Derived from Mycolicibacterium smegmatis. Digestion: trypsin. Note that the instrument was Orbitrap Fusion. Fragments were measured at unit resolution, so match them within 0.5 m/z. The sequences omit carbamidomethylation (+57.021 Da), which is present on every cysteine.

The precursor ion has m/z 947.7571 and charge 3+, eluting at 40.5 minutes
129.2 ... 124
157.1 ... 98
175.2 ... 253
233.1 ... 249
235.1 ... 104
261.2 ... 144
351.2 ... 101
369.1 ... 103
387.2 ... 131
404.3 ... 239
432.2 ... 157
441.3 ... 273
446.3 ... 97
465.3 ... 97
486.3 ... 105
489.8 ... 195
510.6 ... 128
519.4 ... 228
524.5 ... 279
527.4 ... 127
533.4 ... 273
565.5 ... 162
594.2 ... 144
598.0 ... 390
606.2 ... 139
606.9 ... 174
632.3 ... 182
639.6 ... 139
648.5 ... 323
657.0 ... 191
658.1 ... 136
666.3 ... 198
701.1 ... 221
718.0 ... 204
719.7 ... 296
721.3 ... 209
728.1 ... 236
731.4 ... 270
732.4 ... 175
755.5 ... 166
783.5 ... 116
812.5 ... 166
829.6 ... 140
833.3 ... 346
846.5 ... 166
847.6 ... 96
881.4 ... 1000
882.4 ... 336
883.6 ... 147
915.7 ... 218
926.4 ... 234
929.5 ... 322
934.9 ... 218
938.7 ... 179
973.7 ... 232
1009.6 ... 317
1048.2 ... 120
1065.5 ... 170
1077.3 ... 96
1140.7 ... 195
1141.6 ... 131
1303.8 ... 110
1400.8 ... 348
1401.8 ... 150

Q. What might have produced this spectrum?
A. RGHNEGDDPSM[+15.9949]TQPYMYDVIDTKR (very high, 99%)

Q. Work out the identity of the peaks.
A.
175.2 → y1
404.3 → y3
519.4 → y4
632.3 → y5
846.5 → y7
1009.6 → y8
1140.7 → y9
1303.8 → y10
1400.8 → y11
510.6 → y12 3+
351.2 → b3
465.3 → b4
233.1 → b4 2+
594.2 → b5
881.4 → b8
441.3 → b8 2+
489.8 → b9 2+
1065.5 → b10
533.4 → b10 2+
606.9 → b11 2+
721.3 → b13 2+
666.3 → b17 3+
157.1 → y1-H2O
387.2 → y3-NH3
648.5 → b12-H2O 2+ or y16-H2O 3+
847.6 → y7 isotope
882.4 → b8 isotope
1141.6 → y9 isotope
1401.8 → y11 isotope

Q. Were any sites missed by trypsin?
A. Yes, 2; the enzyme did not cut after R1 and K23.

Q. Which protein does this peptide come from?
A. Multifunctional 2-oxoglutarate metabolism enzyme (kgd, A0R2B1), residues 745 to 768.

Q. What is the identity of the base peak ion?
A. m/z 881.4 is identified as b8, representing the first 8 residues (RGHNEGDD), charge 1+.